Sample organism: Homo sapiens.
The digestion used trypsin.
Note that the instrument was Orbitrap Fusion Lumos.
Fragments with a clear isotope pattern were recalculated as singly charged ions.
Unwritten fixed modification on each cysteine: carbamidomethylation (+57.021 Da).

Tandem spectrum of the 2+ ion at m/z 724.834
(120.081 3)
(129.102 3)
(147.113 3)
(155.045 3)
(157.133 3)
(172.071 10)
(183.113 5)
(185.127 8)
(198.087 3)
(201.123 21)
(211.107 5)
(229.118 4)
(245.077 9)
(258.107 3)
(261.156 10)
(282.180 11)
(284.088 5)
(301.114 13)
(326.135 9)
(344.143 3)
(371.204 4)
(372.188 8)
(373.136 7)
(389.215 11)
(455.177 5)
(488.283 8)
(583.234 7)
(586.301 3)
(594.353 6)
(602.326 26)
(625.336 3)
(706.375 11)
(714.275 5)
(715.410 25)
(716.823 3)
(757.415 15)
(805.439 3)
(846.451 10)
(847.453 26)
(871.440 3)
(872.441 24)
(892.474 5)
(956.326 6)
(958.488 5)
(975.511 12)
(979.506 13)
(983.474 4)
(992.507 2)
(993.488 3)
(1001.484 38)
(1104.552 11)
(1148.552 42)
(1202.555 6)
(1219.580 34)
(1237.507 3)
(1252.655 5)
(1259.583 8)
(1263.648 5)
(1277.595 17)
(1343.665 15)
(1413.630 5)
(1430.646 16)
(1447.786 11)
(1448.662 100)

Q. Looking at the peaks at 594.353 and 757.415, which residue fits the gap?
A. The match is tyrosine (Y): gap 163.062, residue mass 163.063.

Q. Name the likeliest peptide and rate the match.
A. GNEFEDYCLK(+8)R(+10) (confidence 99%)

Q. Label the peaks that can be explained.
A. 1448.66 parent | 1148.55 y8 | 1001.48 y7 | 872.44 y6 | 1277.60 y9 | 757.42 y5 | 301.11 b3 | 172.07 b2 | 1259.58 y9-18 | 185.13 y1 | 594.35 y4 | 284.09 b3-17 | 983.47 y7-18 | 155.05 b2-17 | 120.08 imm F

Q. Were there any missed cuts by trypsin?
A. No, none.